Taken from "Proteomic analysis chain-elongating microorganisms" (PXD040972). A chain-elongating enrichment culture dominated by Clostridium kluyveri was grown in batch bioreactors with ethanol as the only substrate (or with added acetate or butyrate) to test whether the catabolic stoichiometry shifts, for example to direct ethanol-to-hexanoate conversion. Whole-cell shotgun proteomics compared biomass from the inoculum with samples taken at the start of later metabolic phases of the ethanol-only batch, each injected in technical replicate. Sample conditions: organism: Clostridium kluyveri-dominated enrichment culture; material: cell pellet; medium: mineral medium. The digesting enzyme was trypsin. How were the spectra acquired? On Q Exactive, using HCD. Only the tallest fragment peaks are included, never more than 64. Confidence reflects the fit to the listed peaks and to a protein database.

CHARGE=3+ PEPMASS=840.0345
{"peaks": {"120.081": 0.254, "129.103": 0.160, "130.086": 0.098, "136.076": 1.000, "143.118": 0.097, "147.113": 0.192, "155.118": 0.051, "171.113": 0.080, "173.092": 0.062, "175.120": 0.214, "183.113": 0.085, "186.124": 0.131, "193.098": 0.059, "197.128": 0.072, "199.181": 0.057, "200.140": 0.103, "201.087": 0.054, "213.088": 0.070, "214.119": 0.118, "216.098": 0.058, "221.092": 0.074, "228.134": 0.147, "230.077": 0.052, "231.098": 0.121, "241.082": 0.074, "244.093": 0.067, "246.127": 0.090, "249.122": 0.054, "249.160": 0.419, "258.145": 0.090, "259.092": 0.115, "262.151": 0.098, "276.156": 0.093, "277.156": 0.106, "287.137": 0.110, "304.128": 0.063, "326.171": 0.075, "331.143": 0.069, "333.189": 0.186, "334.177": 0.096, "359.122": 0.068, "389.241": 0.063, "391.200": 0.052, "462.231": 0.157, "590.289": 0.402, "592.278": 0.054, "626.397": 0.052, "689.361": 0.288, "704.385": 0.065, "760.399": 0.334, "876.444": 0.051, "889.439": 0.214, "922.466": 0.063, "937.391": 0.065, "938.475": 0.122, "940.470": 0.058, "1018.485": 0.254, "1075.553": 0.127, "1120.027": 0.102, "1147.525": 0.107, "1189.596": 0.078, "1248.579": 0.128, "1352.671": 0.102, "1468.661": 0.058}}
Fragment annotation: 136.08 [immonium Y], 590.29 [y5], 760.40 [y7], 689.36 [y6], 120.08 [immonium F], 1018.49 [y9], 175.12 [y1], 889.44 [y8], 333.19 [y3], 462.23 [y4], 228.13 [internal-VQ], 1248.58 [y11], 231.10 [internal-TE], 259.09 [internal-EE], 287.14 [b3], 1147.53 [y10], 200.14 [internal-VQ-CO], 262.15 [y2], 143.12 [internal-LG-CO], 334.18 [internal-LGY], 171.11 [internal-LG], 241.08 [internal-EE-H2O], 221.09 [internal-GY], 213.09 [internal-TE-H2O], 331.14 [internal-C(+57.02)LG], 173.09 [b2], 193.10 [internal-GY-CO], 1468.66 [y13], 216.10 [internal-TN], 201.09 [internal-EA]
Proposed peptide: ATNFDEVC(+57.02)LGYTEEEAVQEASR
Confidence in the match: fairly high
Alternatives: none in contention
Mods: carbamidomethylation on C8; Elemental formula: C105H160N28O42S; Explained intensity: 61%; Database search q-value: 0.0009